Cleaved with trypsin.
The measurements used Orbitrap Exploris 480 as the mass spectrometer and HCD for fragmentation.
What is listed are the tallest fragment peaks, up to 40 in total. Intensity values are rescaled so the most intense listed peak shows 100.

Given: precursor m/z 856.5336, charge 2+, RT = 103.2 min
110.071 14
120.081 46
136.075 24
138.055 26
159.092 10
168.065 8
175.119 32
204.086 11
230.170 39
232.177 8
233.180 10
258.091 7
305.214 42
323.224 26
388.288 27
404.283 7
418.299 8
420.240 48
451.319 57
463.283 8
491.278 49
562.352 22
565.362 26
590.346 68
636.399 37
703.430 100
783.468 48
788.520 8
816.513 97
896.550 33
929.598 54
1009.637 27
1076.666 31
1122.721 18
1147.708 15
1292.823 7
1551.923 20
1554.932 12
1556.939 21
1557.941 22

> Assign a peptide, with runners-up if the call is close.
(tmtpro)-DAVLLLFANK(tmtpro) (confident)

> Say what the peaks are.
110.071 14 unassigned
120.081 46 imm(F)
136.075 24 unassigned
138.055 26 unassigned
159.092 10 unassigned
168.065 8 unassigned
175.119 32 unassigned
204.086 11 unassigned
230.170 39 unassigned
232.177 8 unassigned
233.180 10 unassigned
258.091 7 unassigned
305.214 42 tag ion
323.224 26 unassigned
388.288 27 unassigned
404.283 7 unassigned
418.299 8 unassigned
420.240 48 b(1)
451.319 57 y(1)
463.283 8 a(2)
491.278 49 b(2)
562.352 22 a(3)
565.362 26 y(2)
590.346 68 b(3)
636.399 37 y(3)
703.430 100 b(4)
783.468 48 y(4)
788.520 8 a(5)
816.513 97 b(5)
896.550 33 y(5)
929.598 54 b(6)
1009.637 27 y(6)
1076.666 31 b(7)
1122.721 18 y(7)
1147.708 15 b(8)
1292.823 7 y(9)
1551.923 20 unassigned
1554.932 12 unassigned
1556.939 21 unassigned
1557.941 22 unassigned

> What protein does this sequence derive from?
ADP-ribosylation factor 4 (ARF4, P18085), residues 118 to 127.

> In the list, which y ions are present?
y1, y2, y3, y4, y5, y6, y7 and y9.

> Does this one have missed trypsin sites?
None were missed.